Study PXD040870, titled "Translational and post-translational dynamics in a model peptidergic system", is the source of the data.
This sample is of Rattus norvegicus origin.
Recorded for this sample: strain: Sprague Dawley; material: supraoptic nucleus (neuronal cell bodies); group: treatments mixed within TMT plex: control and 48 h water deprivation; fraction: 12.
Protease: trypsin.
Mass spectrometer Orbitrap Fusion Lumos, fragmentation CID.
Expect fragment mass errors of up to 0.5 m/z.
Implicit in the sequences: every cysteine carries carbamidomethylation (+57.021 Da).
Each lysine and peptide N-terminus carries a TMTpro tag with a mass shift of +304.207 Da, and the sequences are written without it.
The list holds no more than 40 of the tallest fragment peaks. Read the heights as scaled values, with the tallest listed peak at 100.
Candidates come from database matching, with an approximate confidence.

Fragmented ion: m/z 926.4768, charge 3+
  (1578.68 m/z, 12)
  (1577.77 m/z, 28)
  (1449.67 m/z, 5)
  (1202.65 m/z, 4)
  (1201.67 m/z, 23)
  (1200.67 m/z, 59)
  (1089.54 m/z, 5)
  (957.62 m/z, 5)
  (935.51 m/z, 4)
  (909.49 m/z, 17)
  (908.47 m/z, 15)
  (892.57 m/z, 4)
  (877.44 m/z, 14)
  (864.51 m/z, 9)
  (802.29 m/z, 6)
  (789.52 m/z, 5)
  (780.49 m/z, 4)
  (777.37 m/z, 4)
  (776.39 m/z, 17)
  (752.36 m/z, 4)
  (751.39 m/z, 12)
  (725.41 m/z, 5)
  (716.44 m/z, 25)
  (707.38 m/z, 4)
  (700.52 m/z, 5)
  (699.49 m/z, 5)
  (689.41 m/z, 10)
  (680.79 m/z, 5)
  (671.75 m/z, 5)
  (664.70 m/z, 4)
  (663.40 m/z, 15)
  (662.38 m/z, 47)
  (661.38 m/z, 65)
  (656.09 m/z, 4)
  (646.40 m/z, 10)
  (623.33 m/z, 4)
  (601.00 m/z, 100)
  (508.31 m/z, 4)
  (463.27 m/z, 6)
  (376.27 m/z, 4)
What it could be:
1. ASPESPSEDSSAQPPAAIQDGK - almost certain
Modifications: only the fixed ones
Molecular formula: C105[13C]14H191N27[15N]4O44
Theoretical neutral mass: 2776.4012 Da
Intensity explained: 76%
Cleavages seen: 14 of 21
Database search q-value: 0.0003
Precursor neutral mass: 2776.409 Da
Stretches of unproven order: P3-E4, P6-S7, D9-S10, S11-A12, P14-A16, G21-K22
Matched peaks: 508.31: y2 | 623.33: y3 | 751.39: y4 | 864.51: y5 | 935.51: y6 | 1200.67: y9 | 601.00: y9++ | 909.49: y15++ | 376.27: b1 | 463.27: b2 | 689.41: b4 | 776.39: b5 | 1089.54: b8 | 646.40: b10++ | 1449.67: b12 | 725.41: b12++ | 1577.77: b13 | 789.52: b13++ | 957.62: b17++ | 680.79: b11-H2O++ | 716.44: b12-H2O++ | 780.49: b13-H2O++ | 877.44: b15-H2O++ | 661.38: a4 | 752.36: y4 M+1 | 777.37: b5 M+1 | 1578.68: b13 M+1